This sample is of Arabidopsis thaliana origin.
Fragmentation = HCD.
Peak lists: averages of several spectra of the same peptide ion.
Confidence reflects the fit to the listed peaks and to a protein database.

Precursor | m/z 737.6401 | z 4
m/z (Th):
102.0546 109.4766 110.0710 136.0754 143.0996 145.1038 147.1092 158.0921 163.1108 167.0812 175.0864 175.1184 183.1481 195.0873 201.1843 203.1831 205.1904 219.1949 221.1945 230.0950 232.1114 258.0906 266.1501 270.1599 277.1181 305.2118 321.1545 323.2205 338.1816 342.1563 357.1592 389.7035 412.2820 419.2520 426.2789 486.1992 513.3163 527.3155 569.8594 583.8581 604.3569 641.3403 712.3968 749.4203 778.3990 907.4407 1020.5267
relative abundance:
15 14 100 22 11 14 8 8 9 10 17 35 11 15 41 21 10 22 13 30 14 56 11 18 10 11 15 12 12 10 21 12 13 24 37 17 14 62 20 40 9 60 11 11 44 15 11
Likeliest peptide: (+304.21)-NK(+304.21)W(+15.99)IPC(+57.02)VEFELEHGFVYR (99%)
Molecular formula: C123[13C]14H203N33[15N]2O35S
Theoretical neutral mass: 2946.5312 Da
Backbone bonds with an ion: 11 of 17
Order not shown by the fragments: P5-C6, V7-E10, G14-V16
Peaks accounted for:
102.05: E immonium
110.07: H immonium
136.08: Y immonium
158.09: y1-NH3
175.12: y1
195.09: internal HG
230.10: internal PC(+57.02)-CO
258.09: internal PC(+57.02)
277.12: internal EF
305.21: whole tag
321.15: y2-NH3
338.18: y2
342.16: internal HGF
357.16: internal PC(+57.02)V
389.70: y6(2+)
419.25: b1
426.28: b2(2+)
486.20: internal PC(+57.02)VE
527.32: b3(2+)
583.86: b4(2+)
641.34: y5
712.40: b6(2+)
778.40: y6
907.44: y7
1020.53: y8